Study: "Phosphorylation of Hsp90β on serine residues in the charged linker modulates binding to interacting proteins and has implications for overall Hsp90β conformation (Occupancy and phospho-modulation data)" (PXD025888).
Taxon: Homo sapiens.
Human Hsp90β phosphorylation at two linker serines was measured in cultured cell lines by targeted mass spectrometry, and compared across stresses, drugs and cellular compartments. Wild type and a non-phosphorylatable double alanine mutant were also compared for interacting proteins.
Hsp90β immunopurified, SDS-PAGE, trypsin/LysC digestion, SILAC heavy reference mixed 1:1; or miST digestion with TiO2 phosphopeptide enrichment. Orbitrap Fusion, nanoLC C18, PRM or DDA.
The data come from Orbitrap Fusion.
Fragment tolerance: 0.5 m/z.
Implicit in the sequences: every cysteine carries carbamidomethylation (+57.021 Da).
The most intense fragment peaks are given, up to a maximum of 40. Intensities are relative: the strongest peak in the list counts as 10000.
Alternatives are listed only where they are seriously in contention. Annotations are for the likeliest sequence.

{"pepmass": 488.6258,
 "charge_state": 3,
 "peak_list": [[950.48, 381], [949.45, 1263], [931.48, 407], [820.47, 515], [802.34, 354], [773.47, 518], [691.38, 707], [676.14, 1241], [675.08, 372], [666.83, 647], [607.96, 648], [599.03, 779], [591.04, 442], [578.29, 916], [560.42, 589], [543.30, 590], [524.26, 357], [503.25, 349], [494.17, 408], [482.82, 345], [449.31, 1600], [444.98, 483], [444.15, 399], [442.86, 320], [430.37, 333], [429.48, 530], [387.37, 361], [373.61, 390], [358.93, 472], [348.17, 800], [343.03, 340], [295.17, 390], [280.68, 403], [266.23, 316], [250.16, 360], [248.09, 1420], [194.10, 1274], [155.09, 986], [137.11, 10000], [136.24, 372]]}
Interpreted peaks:
155.09 y1 +K[Label:13C(6)15N(2)]
348.17 y3 +GK[Label:13C(6)15N(2)]
449.31 y4 +T
578.29 y5 +E
691.38 y6 +L
820.47 y7 +E
949.45 y8 +E
543.30 y9++ +K[Label:13C(6)15N(2)]
607.96 y10++ +E
676.14 y11++ +K[Label:13C(6)15N(2)]
250.16 b2 +LK[Label:13C(6)15N(2)]
773.47 b6
387.37 b6++
137.11 y1-H2O
931.48 y8-H2O
950.48 y8 M+1
Interpretation: LK[Label:13C(6)15N(2)]EK[Label:13C(6)15N(2)]EELETGK[Label:13C(6)15N(2)]K[Label:13C(6)15N(2)] (99%)
Precursor mass error: +0.5 ppm
Precursor neutral mass: 1462.856 Da
Residues the ladder does not order: G10-K11